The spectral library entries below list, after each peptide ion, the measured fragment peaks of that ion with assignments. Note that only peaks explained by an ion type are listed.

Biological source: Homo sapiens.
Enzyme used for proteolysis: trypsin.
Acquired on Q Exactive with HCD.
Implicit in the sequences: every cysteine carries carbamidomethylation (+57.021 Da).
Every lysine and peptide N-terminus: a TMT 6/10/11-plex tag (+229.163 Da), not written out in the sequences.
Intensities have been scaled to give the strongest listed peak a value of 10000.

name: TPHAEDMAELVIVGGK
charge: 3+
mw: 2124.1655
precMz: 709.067
ms2:
  - {peak_mz: 880.442, i: 798, ann: "b6"}
  - {peak_mz: 702.479, i: 1969, ann: "y5"}
  - {peak_mz: 662.826, i: 1126, ann: "b10²⁺"}
  - {peak_mz: 606.282, i: 5938, ann: "b9²⁺"}
  - {peak_mz: 589.390, i: 3268, ann: "y4"}
  - {peak_mz: 541.761, i: 3742, ann: "b8²⁺"}
  - {peak_mz: 506.246, i: 1876, ann: "b7²⁺"}
  - {peak_mz: 490.318, i: 4340, ann: "y3"}
  - {peak_mz: 440.722, i: 5701, ann: "b6²⁺"}
  - {peak_mz: 433.300, i: 1500, ann: "y2"}
  - {peak_mz: 383.214, i: 662, ann: "b5²⁺"}
  - {peak_mz: 376.277, i: 10000, ann: "y1"}
  - {peak_mz: 331.220, i: 1412, ann: "b1"}
  - {peak_mz: 230.171, i: 9938, ann: "cleaved tag"}
  - {peak_mz: 110.072, i: 3725, ann: "imm H"}
  - {peak_mz: 102.056, i: 2404, ann: "imm E"}
Confidence: 0.99

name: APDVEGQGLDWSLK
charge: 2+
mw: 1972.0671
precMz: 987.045
ms2:
  - {peak_mz: 1672.880, i: 1458, ann: "y13"}
  - {peak_mz: 1460.796, i: 733, ann: "y11"}
  - {peak_mz: 1397.699, i: 329, ann: "b11"}
  - {peak_mz: 1361.726, i: 585, ann: "y10"}
  - {peak_mz: 1232.687, i: 1473, ann: "y9"}
  - {peak_mz: 1211.612, i: 2078, ann: "b10"}
  - {peak_mz: 1096.589, i: 436, ann: "b9"}
  - {peak_mz: 1047.604, i: 1384, ann: "y7"}
  - {peak_mz: 990.584, i: 378, ann: "y6"}
  - {peak_mz: 983.509, i: 620, ann: "b8"}
  - {peak_mz: 978.533, i: 621, ann: "precursor-NH3²⁺"}
  - {peak_mz: 978.038, i: 356, ann: "precursor-H2O²⁺"}
  - {peak_mz: 926.478, i: 729, ann: "b7"}
  - {peak_mz: 898.483, i: 420, ann: "a7"}
  - {peak_mz: 877.500, i: 1584, ann: "y5"}
  - {peak_mz: 828.423, i: 381, ann: "y13-NH3²⁺"}
  - {peak_mz: 798.420, i: 582, ann: "b6"}
  - {peak_mz: 762.472, i: 4860, ann: "y4"}
  - {peak_mz: 741.399, i: 1794, ann: "b5"}
  - {peak_mz: 713.405, i: 489, ann: "a5"}
  - {peak_mz: 612.357, i: 1034, ann: "b4"}
  - {peak_mz: 576.392, i: 2436, ann: "y3"}
  - {peak_mz: 513.288, i: 5250, ann: "b3"}
  - {peak_mz: 489.362, i: 1753, ann: "y2"}
  - {peak_mz: 441.200, i: 489, ann: "internal PDVE"}
  - {peak_mz: 376.276, i: 4107, ann: "y1"}
  - {peak_mz: 312.155, i: 607, ann: "internal PDV"}
  - {peak_mz: 301.208, i: 6061, ann: "b1"}
  - {peak_mz: 273.213, i: 3711, ann: "a1"}
  - {peak_mz: 230.171, i: 10000, ann: "cleaved tag"}
  - {peak_mz: 159.092, i: 449, ann: "imm W"}
Confidence: 0.99

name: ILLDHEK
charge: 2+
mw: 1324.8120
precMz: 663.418
ms2:
  - {peak_mz: 983.577, i: 1606, ann: "y6"}
  - {peak_mz: 950.556, i: 271, ann: "b6"}
  - {peak_mz: 870.492, i: 1120, ann: "y5"}
  - {peak_mz: 821.511, i: 597, ann: "b5"}
  - {peak_mz: 757.410, i: 895, ann: "y4"}
  - {peak_mz: 684.455, i: 3157, ann: "b4"}
  - {peak_mz: 654.911, i: 317, ann: "precursor-NH3²⁺"}
  - {peak_mz: 642.378, i: 3716, ann: "y3"}
  - {peak_mz: 569.428, i: 820, ann: "b3"}
  - {peak_mz: 505.319, i: 1229, ann: "y2"}
  - {peak_mz: 456.341, i: 1886, ann: "b2"}
  - {peak_mz: 402.260, i: 289, ann: "b5-H2O²⁺"}
  - {peak_mz: 376.276, i: 2936, ann: "y1"}
  - {peak_mz: 343.255, i: 2415, ann: "b1"}
  - {peak_mz: 342.204, i: 315, ann: "internal LLD"}
  - {peak_mz: 315.261, i: 1839, ann: "a1"}
  - {peak_mz: 230.171, i: 10000, ann: "cleaved tag"}
  - {peak_mz: 110.072, i: 1045, ann: "imm H"}
Confidence: 0.99

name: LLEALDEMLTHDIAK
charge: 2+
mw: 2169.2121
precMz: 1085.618
ms2:
  - {peak_mz: 1013.564, i: 1102, ann: "b7"}
  - {peak_mz: 884.522, i: 1224, ann: "b6"}
  - {peak_mz: 675.424, i: 1104, ann: "y4"}
  - {peak_mz: 656.422, i: 1185, ann: "b4"}
  - {peak_mz: 585.384, i: 2582, ann: "b3"}
  - {peak_mz: 560.394, i: 1414, ann: "y3"}
  - {peak_mz: 456.340, i: 1093, ann: "b2"}
  - {peak_mz: 447.312, i: 1002, ann: "y2"}
  - {peak_mz: 376.276, i: 10000, ann: "y1"}
  - {peak_mz: 343.254, i: 1358, ann: "b1"}
  - {peak_mz: 230.171, i: 7873, ann: "cleaved tag"}
  - {peak_mz: 110.072, i: 1522, ann: "imm H"}
Confidence: 0.99

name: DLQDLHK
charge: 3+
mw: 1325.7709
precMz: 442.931
ms2:
  - {peak_mz: 814.446, i: 669, ann: "b5"}
  - {peak_mz: 701.366, i: 9360, ann: "b4"}
  - {peak_mz: 586.336, i: 2159, ann: "b3"}
  - {peak_mz: 558.342, i: 449, ann: "a3"}
  - {peak_mz: 513.335, i: 4207, ann: "y2"}
  - {peak_mz: 458.282, i: 2920, ann: "b2"}
  - {peak_mz: 430.287, i: 576, ann: "a2"}
  - {peak_mz: 376.277, i: 8315, ann: "y1"}
  - {peak_mz: 345.198, i: 2551, ann: "b1"}
  - {peak_mz: 257.171, i: 6333, ann: "y2²⁺"}
  - {peak_mz: 251.151, i: 316, ann: "internal LH"}
  - {peak_mz: 230.171, i: 5239, ann: "cleaved tag"}
  - {peak_mz: 223.157, i: 354, ann: "internal LH-CO"}
  - {peak_mz: 110.072, i: 10000, ann: "imm H"}
  - {peak_mz: 101.072, i: 343, ann: "imm Q"}
Confidence: 0.99

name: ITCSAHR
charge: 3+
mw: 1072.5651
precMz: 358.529
ms2:
  - {peak_mz: 470.246, i: 2413, ann: "y4"}
  - {peak_mz: 444.303, i: 2766, ann: "b2"}
  - {peak_mz: 416.308, i: 733, ann: "a2"}
  - {peak_mz: 383.217, i: 3052, ann: "y3"}
  - {peak_mz: 343.256, i: 4080, ann: "b1"}
  - {peak_mz: 315.260, i: 3193, ann: "a1"}
  - {peak_mz: 312.179, i: 3027, ann: "y2"}
  - {peak_mz: 230.171, i: 7549, ann: "cleaved tag"}
  - {peak_mz: 192.111, i: 834, ann: "y3²⁺"}
  - {peak_mz: 175.119, i: 5400, ann: "y1"}
  - {peak_mz: 158.093, i: 974, ann: "y1-NH3"}
  - {peak_mz: 133.043, i: 3145, ann: "imm C(cam)"}
  - {peak_mz: 112.087, i: 684, ann: "imm R-NH3"}
  - {peak_mz: 110.072, i: 10000, ann: "imm H"}
Confidence: 0.99